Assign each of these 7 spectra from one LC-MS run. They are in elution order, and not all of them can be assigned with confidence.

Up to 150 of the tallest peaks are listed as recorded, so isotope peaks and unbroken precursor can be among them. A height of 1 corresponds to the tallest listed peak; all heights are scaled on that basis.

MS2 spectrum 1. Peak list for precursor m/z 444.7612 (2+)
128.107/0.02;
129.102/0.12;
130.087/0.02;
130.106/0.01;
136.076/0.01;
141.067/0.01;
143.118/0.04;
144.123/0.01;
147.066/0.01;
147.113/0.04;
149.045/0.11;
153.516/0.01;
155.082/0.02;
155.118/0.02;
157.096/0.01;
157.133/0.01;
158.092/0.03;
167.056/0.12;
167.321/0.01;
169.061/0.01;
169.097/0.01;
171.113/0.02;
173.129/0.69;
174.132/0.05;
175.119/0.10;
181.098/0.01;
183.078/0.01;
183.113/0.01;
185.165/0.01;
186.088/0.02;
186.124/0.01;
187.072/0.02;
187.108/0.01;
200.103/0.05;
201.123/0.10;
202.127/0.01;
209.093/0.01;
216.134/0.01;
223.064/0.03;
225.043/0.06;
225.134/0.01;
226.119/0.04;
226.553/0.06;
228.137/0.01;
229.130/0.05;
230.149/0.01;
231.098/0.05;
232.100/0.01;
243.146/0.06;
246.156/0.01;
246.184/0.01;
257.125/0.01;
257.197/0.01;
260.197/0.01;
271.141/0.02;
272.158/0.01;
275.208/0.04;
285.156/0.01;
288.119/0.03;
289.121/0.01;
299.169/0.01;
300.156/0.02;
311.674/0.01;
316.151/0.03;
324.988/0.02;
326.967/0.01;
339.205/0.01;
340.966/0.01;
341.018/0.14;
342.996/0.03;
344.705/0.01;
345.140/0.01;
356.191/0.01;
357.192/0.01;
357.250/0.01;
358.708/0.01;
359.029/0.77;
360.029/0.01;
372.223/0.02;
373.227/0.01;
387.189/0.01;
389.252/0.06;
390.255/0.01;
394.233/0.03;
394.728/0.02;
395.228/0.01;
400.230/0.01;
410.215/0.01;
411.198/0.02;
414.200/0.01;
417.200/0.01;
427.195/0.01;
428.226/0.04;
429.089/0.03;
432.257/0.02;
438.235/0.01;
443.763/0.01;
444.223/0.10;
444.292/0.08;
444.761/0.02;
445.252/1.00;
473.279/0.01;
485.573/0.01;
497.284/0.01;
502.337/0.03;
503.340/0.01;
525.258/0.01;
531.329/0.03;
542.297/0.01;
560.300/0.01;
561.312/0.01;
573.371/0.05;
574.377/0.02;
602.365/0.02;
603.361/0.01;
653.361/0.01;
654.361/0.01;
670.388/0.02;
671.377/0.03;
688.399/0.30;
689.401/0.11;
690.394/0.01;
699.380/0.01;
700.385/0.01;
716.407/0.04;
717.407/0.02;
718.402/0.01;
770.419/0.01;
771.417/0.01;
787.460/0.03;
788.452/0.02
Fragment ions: y1-H2O at 129.102, y1-NH3 at 130.087, y1-H2O iso1 at 130.106, y1 at 147.113, a2 at 173.129, a2 iso1 at 174.132, b2-H2O at 183.113, b2 at 201.123, b2 iso1 at 202.127, y2-H2O at 257.197, y2 at 275.208, internal AIN at 299.169, internal DAI at 300.156, b3 at 316.151, y6++ at 344.705, y3-NH3 at 372.223, y3-NH3 iso1 at 373.227, b4 at 387.189, y3 at 389.252, y3 iso1 at 390.255, y7++ at 394.233, internal DAIN at 414.200, precursor++ at 444.761, y4 at 502.337, y4 iso1 at 503.340, y5 at 573.371, y5 iso1 at 574.377, y6-H2O at 670.388, y6-NH3 at 671.377, y6 at 688.399, y6 iso1 at 689.401, y7 at 787.460
Best hit: TVDAINKK (near certain, 99%)
Mods: none | Precursor mass error: +0.2 ppm | Residues whose order the peaks leave open: none

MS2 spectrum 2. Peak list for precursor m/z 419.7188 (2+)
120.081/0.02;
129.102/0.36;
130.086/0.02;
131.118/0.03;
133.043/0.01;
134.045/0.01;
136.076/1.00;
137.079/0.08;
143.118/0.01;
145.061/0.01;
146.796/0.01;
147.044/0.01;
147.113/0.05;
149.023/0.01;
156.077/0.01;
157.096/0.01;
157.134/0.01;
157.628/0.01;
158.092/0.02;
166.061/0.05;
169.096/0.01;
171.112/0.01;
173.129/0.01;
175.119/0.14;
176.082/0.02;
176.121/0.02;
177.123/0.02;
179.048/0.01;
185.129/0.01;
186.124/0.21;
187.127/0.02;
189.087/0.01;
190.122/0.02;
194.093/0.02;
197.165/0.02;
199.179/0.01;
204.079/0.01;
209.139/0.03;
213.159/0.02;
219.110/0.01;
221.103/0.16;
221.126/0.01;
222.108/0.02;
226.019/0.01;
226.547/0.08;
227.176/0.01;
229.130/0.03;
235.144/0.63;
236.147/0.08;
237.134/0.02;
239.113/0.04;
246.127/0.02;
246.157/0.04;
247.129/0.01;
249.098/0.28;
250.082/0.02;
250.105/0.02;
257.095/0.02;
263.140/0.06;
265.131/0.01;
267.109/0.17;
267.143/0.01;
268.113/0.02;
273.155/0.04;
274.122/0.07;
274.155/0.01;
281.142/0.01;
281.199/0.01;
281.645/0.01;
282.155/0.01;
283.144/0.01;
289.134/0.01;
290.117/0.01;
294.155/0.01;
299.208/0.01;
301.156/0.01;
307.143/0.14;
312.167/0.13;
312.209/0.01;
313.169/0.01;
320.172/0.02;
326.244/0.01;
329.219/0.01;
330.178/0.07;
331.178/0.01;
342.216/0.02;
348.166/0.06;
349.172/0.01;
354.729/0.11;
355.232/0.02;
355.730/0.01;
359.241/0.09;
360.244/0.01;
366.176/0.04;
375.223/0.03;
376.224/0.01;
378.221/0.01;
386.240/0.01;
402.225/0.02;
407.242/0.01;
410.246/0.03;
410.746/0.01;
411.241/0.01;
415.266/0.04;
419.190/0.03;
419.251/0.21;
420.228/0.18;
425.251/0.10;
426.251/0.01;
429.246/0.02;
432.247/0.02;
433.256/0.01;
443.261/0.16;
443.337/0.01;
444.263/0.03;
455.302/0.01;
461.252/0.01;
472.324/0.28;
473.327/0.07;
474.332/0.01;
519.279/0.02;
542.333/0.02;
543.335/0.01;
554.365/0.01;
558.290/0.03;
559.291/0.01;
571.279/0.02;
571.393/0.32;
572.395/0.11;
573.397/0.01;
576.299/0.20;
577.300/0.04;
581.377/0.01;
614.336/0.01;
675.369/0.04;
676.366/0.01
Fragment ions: y1 at 134.045, Imm-Y at 136.076, Imm-Y iso1 at 137.079, a2 at 235.144, a2 iso1 at 236.147, b2 at 263.140, internal SGK at 273.155, internal GKL at 299.208, internal GSGK at 330.178, internal GSGK iso1 at 331.178, y3 at 375.223, y3 iso1 at 376.224, internal SGKL at 386.240, y4 at 432.247, y5 at 519.279, y6-H2O at 558.290, y6-H2O iso1 at 559.291, y6 at 576.299, y6 iso1 at 577.300, y7 at 675.369, y7 iso1 at 676.366
Best hit: YVGSGKLD (likely, 80%)

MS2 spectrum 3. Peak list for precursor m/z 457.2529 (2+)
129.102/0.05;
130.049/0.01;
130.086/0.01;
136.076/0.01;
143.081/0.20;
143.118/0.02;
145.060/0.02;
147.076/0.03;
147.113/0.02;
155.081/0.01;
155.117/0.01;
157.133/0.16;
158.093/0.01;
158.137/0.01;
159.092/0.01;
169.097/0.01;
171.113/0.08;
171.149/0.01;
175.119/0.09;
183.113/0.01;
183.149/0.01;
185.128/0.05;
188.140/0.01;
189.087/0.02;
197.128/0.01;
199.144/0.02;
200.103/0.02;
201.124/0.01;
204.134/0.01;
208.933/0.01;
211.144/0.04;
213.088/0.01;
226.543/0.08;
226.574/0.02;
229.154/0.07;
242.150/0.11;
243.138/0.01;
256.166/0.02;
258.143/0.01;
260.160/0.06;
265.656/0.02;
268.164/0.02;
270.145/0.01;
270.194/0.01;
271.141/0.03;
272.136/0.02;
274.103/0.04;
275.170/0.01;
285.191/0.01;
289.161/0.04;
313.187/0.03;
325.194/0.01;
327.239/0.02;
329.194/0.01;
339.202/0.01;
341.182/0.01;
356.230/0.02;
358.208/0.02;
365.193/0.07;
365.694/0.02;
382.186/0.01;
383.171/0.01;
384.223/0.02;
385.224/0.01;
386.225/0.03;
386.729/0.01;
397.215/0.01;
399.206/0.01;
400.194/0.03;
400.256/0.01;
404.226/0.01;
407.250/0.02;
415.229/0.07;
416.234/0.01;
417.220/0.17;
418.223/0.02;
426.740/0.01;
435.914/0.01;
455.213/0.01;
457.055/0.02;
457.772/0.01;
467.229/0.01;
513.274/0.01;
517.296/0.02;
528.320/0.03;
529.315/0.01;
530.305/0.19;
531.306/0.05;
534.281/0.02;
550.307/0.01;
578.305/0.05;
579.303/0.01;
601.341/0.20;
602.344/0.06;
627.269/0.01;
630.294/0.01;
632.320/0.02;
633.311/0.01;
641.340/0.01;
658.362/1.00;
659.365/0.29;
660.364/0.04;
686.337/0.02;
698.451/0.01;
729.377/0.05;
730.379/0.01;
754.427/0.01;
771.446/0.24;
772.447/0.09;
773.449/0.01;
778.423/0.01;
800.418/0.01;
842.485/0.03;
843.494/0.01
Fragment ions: y1-H2O at 129.102, y1-NH3 at 130.086, y1 at 147.113, a2 at 157.133, a2 iso1 at 158.137, b2 at 185.128, y2-NH3 at 258.143, y2 at 275.170, y6++ at 365.193, y6++ iso1 at 365.694, y4 at 517.296, y5 at 632.320, y6 at 729.377, y6 iso1 at 730.379, y7 at 800.418
Best hit: IAPDLEQK (likely, 80%)

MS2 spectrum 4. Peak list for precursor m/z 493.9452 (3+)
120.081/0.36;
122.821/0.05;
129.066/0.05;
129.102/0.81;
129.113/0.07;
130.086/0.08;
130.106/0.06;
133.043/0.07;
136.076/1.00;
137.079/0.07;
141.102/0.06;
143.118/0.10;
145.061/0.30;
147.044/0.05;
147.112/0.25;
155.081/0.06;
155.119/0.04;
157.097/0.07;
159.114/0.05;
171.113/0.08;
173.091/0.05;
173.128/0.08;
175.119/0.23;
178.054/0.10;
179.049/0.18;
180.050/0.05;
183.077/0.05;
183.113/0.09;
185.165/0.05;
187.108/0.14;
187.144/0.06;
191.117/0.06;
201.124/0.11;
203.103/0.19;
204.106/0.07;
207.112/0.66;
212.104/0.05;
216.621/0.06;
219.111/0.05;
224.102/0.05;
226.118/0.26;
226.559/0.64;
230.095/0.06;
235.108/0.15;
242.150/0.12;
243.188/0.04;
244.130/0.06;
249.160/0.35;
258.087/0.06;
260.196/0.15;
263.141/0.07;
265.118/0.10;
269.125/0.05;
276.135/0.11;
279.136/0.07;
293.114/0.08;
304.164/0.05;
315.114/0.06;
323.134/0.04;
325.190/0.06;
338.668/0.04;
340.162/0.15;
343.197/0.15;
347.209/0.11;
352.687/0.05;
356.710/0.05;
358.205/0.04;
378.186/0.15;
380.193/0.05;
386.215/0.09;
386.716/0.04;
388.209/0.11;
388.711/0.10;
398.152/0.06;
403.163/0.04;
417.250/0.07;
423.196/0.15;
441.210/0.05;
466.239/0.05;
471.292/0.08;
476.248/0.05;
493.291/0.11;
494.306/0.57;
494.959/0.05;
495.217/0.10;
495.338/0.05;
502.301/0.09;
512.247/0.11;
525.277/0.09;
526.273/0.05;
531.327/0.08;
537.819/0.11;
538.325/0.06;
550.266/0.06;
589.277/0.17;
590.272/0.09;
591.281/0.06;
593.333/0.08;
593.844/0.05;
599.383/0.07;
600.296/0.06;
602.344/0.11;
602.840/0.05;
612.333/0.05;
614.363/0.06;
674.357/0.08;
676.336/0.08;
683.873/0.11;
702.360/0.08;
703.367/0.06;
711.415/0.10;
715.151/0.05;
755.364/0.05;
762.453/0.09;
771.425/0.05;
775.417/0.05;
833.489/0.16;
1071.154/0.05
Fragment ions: Imm-Y at 136.076, Imm-Y iso1 at 137.079, y2-H2O at 171.113, internal PGA at 226.118, internal AGL at 242.150, a2 at 249.160, y4 at 343.197, y8++ at 417.250, y5 at 471.292, y10++ at 502.301, y11++ at 537.819, y11++ iso1 at 538.325, y12-H2O++ at 593.333, y6 at 599.383, y12++ at 602.344, y12++ iso1 at 602.840, y13++ at 683.873, y7 at 762.453, y8 at 833.489
Best hit: LYEAGLAYKKPGAV (near certain, 99%)
Mods: none | Precursor mass error: +0.3 ppm | Residues whose order the peaks leave open: G5-L6, P11-V14

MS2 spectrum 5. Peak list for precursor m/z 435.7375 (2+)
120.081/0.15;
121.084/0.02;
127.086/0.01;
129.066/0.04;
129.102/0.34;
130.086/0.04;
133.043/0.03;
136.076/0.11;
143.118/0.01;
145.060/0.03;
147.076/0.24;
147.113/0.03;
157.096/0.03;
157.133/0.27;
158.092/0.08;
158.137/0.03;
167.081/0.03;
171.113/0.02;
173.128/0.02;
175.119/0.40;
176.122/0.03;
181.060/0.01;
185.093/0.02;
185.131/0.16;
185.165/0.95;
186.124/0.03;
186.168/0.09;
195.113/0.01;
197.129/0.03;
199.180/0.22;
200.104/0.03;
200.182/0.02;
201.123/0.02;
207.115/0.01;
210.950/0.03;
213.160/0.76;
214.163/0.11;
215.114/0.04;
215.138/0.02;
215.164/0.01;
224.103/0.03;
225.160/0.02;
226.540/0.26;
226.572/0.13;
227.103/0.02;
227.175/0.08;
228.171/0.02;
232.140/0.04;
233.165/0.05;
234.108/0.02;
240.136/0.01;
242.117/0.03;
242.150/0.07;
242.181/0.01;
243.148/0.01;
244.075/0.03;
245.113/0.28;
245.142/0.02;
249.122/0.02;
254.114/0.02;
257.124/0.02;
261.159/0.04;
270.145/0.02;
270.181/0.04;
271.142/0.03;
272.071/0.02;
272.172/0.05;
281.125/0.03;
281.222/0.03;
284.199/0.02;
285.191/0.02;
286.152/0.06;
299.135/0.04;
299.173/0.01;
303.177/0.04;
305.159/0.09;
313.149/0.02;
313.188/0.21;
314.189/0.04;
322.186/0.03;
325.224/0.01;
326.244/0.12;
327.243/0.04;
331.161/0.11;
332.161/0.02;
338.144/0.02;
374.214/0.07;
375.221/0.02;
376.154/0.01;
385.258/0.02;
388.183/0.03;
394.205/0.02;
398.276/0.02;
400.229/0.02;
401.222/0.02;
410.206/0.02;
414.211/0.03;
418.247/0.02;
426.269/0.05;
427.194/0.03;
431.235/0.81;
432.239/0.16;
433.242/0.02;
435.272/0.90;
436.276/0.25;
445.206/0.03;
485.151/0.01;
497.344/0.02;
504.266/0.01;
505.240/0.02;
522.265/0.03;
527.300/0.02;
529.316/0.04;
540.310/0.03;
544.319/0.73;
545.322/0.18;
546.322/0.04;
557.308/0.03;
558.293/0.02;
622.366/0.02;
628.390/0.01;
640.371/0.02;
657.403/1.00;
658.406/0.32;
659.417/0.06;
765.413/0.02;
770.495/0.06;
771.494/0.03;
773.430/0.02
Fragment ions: y2-H2O at 129.066, y2 at 147.076, a2 at 157.133, a2 iso1 at 158.137, b2 at 185.131, y3 at 234.108, a3 at 285.191, y4-H2O at 313.149, b3 at 313.188, b3 iso1 at 314.189, y4 at 331.161, y5 at 388.183, a4 at 398.276, b4 at 426.269, y6-H2O at 427.194, y6 at 445.206, b6 at 540.310, y7 at 558.293
Best hit: AIQIGGPSGA (very likely, 90%)
Mods: none | Precursor mass error: -0.3 ppm | Residues whose order the peaks leave open: A1-I2, G9-A10

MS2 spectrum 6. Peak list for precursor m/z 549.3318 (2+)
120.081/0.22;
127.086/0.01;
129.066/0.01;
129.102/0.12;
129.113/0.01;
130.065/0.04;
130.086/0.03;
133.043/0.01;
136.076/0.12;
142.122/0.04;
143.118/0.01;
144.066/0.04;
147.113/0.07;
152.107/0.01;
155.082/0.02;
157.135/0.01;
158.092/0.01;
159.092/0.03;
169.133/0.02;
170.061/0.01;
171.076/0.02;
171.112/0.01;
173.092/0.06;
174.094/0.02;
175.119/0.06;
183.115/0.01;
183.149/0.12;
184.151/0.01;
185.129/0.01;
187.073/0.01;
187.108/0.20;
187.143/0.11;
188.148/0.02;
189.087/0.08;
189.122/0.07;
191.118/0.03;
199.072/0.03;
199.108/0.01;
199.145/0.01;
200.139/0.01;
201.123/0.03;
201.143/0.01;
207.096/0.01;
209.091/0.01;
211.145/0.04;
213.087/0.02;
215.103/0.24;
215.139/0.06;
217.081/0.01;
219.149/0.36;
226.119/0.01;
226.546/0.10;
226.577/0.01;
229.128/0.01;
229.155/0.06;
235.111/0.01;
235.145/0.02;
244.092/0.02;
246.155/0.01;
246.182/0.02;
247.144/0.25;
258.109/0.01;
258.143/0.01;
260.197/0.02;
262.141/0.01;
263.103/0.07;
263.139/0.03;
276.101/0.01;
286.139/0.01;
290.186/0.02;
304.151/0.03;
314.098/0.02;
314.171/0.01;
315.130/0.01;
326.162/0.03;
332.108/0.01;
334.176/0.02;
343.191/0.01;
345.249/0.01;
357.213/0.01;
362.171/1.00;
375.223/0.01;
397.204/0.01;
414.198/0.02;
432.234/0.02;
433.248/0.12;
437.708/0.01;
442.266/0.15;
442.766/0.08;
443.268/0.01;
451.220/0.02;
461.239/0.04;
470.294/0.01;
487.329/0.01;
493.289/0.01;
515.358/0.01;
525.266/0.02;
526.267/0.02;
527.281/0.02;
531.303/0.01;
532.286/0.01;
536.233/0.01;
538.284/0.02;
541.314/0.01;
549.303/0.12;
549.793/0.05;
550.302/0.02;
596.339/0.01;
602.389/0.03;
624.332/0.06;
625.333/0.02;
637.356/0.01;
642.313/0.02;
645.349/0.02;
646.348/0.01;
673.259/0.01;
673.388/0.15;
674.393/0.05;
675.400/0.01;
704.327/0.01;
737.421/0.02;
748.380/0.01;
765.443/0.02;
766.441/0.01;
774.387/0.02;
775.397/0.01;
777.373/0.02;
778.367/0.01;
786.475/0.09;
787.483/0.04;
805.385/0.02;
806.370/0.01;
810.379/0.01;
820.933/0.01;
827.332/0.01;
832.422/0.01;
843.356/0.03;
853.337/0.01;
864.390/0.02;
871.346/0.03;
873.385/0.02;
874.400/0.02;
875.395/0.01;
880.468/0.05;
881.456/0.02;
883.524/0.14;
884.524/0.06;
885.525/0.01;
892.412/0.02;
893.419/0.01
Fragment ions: y1-H2O at 129.102, y1-NH3 at 130.086, y1 at 147.113, a2 at 187.143, a2 iso1 at 188.148, b2 at 215.139, y2 at 260.197, y8++ at 442.266, y8++ iso1 at 442.766, y8++ iso2 at 443.268, y4-NH3 at 470.294, y6 at 673.388, y6 iso1 at 674.393, y6 iso2 at 675.400, y7 at 786.475, y7 iso1 at 787.483, y8 at 883.524, y8 iso1 at 884.524, y8 iso2 at 885.525
Best hit: ITPLGEQVIK (likely, 75%)

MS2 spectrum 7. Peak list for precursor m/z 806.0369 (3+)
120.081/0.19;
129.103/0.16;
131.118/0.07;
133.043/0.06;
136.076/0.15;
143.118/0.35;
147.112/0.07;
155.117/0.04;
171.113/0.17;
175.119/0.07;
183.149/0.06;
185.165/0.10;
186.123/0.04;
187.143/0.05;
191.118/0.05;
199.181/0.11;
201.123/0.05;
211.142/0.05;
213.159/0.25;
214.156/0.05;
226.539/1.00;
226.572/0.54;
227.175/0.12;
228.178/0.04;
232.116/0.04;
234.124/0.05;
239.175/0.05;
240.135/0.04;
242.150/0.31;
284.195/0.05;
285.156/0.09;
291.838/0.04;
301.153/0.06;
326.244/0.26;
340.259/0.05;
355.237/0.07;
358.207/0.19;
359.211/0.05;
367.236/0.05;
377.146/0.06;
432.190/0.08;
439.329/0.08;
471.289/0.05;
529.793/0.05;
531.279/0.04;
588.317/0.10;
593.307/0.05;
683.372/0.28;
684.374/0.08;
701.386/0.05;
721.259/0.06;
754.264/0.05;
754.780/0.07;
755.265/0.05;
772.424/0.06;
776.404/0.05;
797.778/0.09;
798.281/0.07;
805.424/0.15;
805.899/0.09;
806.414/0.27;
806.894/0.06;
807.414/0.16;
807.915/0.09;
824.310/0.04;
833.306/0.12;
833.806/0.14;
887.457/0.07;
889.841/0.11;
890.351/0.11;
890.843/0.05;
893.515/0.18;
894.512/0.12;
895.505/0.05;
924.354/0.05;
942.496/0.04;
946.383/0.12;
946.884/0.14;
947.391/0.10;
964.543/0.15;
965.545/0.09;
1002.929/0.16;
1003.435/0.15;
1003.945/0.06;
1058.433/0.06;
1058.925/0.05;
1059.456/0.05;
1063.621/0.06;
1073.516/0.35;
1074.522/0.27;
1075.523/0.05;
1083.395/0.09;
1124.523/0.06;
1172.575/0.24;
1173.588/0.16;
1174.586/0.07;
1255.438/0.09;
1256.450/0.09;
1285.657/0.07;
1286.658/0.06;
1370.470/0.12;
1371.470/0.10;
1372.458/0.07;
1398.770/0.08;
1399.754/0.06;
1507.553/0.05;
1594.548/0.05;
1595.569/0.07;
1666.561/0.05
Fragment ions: y1-H2O at 129.103, Imm-C(cam) at 133.043, a2 at 143.118, y1 at 147.112, b2 at 171.113, y2-H2O at 186.123, b3 at 284.195, y3 at 301.153, internal LLL at 340.259, y4 at 432.190, y6 at 721.259, y13++ at 754.264, y14++ at 797.778, y14++ iso1 at 798.281, y15-H2O++ at 824.310, y15++ at 833.306, y15++ iso1 at 833.806, y16++ at 889.841, y17++ at 946.383, y17++ iso1 at 946.884, y17++ iso2 at 947.391, y18++ at 1002.929, y18++ iso1 at 1003.435, y18++ iso2 at 1003.945, y19-NH3++ at 1058.433, y19-NH3++ iso1 at 1058.925, y9 at 1083.395, y11 at 1255.438, y11 iso1 at 1256.450, y12 at 1370.470, y12 iso1 at 1371.470, y13 at 1507.553, y14 at 1594.548
Best hit: GILQLLLASHDGDC(cam)TTC(cam)EMN(-nh3)GK (likely, 70%)

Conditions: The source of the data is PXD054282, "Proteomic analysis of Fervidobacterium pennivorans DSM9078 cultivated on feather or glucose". Material from Fervidobacterium pennivorans DSM 9078 was analysed. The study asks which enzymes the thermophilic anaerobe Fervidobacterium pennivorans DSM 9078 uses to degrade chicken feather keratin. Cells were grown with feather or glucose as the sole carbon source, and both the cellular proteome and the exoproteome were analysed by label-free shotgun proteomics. Experimental condition: strain: DSM 9078; genome: CP003260. Cleavage enzyme: trypsin. For these measurements the instrument was Orbitrap Exploris 480.